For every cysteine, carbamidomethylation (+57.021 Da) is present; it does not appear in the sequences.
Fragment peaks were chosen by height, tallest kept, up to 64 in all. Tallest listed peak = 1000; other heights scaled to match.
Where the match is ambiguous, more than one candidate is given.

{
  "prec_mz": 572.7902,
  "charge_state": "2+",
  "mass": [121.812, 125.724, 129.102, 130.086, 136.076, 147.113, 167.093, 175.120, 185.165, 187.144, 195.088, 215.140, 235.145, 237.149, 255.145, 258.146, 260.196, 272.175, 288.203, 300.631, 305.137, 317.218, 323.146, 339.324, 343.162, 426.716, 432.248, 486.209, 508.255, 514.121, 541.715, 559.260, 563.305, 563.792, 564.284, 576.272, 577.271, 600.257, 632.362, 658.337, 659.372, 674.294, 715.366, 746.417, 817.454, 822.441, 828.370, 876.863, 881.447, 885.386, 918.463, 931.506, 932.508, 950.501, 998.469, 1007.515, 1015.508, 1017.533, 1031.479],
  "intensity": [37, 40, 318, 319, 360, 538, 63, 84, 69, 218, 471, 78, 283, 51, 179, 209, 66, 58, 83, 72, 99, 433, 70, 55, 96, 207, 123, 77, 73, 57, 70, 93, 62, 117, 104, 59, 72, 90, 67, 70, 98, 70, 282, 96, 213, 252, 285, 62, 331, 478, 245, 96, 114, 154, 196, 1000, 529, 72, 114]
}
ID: HGQYNIDGLK (99%)
Modified residues: none
Theoretical neutral mass: 1143.5673 Da
Error: -1.2 ppm
Intensity explained: 57%
From protein: Serine/threonine-protein phosphatase PGAM5, mitochondrial (LOC113493482, A0A7E5VGB3)
Observed mass: 1143.566 Da
Fragment annotation: 129.102 is y(1)-H2O, 130.086 is y(1)-NH3, 136.076 is imm. Y, 147.113 is y(1), 167.093 is a(2), 195.088 is b(2), 260.196 is y(2), 300.631 is b(5)++, 305.137 is b(3)-H2O, 317.218 is y(3), 323.146 is b(3), 343.162 is internal NID, 432.248 is y(4), 486.209 is b(4), 563.792 is precursor-H2O++, 564.284 is precursor-NH3++, 600.257 is b(5), 659.372 is y(6), 822.441 is y(7), 828.370 is b(7), 885.386 is b(8), 950.501 is y(8), 998.469 is b(9), 1007.515 is y(9)

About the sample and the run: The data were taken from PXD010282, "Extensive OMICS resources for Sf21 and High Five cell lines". Species listed for the study: Spodoptera frugiperda and Trichoplusia ni. Recorded for this sample: strain: High Five; material: cells; extract: tryptic peptides, high pH reversed-phase prefractionated; method: MaxQuant Andromeda peak list, HCD FTMS. Peptides were produced with trypsin as the protease. Peaks come from MaxQuant's processed lists, in which most multiply charged fragments are given as 1+.